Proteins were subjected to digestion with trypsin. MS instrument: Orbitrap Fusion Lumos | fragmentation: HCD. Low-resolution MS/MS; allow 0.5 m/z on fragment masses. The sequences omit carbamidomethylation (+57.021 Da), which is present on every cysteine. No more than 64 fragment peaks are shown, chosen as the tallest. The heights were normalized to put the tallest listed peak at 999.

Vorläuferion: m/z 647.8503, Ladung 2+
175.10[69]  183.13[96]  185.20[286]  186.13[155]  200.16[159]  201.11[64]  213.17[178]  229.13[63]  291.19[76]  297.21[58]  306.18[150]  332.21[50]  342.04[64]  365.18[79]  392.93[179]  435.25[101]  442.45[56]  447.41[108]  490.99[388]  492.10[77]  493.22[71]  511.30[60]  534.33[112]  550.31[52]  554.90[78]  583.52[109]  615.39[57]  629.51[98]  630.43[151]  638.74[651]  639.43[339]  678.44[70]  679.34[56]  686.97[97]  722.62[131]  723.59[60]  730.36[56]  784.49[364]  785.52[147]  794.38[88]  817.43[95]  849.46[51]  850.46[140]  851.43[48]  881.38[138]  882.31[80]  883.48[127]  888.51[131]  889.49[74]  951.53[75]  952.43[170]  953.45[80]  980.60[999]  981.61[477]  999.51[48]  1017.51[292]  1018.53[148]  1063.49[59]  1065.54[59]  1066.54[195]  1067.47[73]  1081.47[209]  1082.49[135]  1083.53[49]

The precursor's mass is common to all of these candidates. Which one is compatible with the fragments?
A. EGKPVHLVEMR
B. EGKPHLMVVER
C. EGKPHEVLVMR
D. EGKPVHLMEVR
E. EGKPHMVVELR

EGKPVHLVEMR, option A. Matching b and y ions: 13 for A, 7 for B, 9 for C, 11 for D and 8 for E.

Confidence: firm
Identified fragments: 175.10 y1; 297.21 b3-18; 306.18 y2; 392.93 y6^2; 435.25 y3; 442.45 y7^2; 490.99 y8^2; 511.30 b5; 534.33 y4; 554.90 y9^2; 583.52 y10^2; 630.43 b6-18 or y5-17; 638.74 p-18^2; 784.49 y6; 785.52 y6 iso1; 883.48 y7; 980.60 y8; 981.61 y8 iso1